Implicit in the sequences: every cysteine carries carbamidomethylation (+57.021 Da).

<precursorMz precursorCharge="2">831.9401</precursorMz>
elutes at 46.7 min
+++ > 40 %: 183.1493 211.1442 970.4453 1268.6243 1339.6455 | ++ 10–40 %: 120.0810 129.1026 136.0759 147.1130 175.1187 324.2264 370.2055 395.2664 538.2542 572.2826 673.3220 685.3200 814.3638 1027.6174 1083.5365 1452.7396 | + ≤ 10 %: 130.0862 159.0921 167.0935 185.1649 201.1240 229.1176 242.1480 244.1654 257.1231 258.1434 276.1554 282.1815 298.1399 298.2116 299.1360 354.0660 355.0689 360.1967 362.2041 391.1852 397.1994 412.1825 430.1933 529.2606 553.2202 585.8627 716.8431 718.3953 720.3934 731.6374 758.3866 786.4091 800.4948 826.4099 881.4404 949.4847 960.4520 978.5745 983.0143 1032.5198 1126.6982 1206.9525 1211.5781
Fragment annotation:
147.11,y1+ +K
276.16,y2+ +E
391.19,y3+ +D
538.25,y4+ +F
685.32,y5+ +F
814.36,y6+ +E
970.45,y8+ +GV
1083.54,y9+ +L
1211.58,y10+ +Q
1268.62,y11+ +G
1339.65,y12+ +A
1452.74,y13+ +L
211.14,b2+ +PL
324.23,b3+ +L
395.27,b4+ +A
978.57,b10+
129.10,y1-H2O+
130.09,y1-NH3+
258.14,y2-H2O+
183.15,a2+
201.12,int(VE-CO)
229.12,int(VE)
242.15,int(QL)
257.12,int(AGQ)
298.21,int(LLA)
120.08,immonium F
Ranking: {"PLLAGQLGVEFFDEK": "confident, 99%"}
Modified residues: none; Elemental formula: C78H119N17O23; Calculated mass: 1661.8665 Da; Mass error: -0.5 ppm; Share of listed intensity explained: 70%; Precursor neutral mass: 1661.866 Da

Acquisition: The material is from Homo sapiens. Recorded for this sample: run type: fraction series; strain: MHCC97H; material: cells; health: hepatocellular carcinoma; method: Q Exactive, data-dependent LC-MS/MS; fraction: fraction 16. Precursor fragmentation: HCD.